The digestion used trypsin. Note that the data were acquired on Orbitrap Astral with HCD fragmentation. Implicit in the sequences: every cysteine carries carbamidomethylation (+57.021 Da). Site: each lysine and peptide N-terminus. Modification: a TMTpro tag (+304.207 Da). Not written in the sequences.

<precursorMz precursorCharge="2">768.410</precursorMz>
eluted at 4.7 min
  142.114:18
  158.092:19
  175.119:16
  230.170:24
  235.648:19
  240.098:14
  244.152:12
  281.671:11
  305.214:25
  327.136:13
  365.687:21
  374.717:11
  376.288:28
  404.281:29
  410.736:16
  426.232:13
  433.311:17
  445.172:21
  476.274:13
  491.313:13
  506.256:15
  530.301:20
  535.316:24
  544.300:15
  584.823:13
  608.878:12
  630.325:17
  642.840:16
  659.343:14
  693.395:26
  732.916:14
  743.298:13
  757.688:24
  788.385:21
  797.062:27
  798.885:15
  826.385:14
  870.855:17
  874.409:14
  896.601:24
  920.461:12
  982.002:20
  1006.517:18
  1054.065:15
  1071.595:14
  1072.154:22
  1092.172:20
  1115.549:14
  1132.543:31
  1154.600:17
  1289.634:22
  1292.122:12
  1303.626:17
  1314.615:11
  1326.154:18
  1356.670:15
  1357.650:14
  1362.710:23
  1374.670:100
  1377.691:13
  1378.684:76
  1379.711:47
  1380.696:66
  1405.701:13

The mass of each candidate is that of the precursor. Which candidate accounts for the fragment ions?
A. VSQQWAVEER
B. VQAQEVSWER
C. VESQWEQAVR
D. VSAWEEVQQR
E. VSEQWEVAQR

Choose D, VSAWEEVQQR. Matched b and y fragment ions: 4 for A, 3 for B, 3 for C, 8 for D and 4 for E.

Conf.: confident, 99%
Peaks accounted for: y1+ (175.119), y4+ (530.301), y5+ (659.343), y6+ (788.385), y9+ (1132.543), b1+ (404.281), b2+ (491.313), b6+ (1006.517), y1-NH3+ (158.092), a1+ (376.288), whole tag (305.214)